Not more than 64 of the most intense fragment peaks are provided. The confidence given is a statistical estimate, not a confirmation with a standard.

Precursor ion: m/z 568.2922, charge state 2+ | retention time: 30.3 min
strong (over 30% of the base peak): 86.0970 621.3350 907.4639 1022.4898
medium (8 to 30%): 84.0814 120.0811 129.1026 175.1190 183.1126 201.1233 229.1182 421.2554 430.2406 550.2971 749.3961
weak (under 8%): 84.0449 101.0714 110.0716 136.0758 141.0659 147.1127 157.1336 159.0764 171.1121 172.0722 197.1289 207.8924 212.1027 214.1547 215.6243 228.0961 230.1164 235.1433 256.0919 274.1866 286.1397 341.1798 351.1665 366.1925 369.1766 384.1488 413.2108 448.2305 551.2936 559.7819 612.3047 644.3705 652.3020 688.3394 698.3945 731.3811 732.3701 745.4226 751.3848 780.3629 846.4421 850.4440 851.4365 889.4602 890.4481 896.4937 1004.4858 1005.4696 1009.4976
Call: IDGTQAEFVR
Estimated probability: 99%
Elemental formula: C49H78N14O17 | Mass error: +2.6 ppm | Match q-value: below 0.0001
Assigned peaks:
84.0449,imm E-H2O
86.0970,imm L/I
101.0714,imm Q
120.0811,imm F
141.0659,internal-GT-H2O
159.0764,internal-GT
175.1190,y1
201.1233,a2
229.1182,b2
274.1866,y2
286.1397,b3
366.1925,y6-H2O²⁺
369.1766,b4-H2O
421.2554,y3
550.2971,y4
559.7819,precursor-NH3²⁺
621.3350,y5
731.3811,y6-H2O
732.3701,y6-NH3
749.3961,y6
850.4440,y7
889.4602,y8-H2O
907.4639,y8
1004.4858,y9-H2O
1005.4696,y9-NH3
1022.4898,y9

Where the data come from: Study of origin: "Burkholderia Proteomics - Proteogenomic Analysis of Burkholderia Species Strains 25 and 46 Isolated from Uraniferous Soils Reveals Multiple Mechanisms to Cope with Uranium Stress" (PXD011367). The sample material stems from Burkholderia sp. H5.7(2011). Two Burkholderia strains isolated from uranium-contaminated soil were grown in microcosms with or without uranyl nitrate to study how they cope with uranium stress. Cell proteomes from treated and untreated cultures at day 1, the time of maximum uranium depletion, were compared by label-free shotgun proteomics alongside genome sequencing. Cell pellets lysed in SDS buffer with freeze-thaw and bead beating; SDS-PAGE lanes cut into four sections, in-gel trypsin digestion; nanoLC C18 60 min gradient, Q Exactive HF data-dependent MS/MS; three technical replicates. Recorded for this sample: strain: SRS-46; genome: SAMN08567954; material: cells; treatment: uranyl nitrate; dose: 1000 µM uranium; time: 1 day; medium: 4 M medium with 0.04% yeast extract. Protease: trypsin.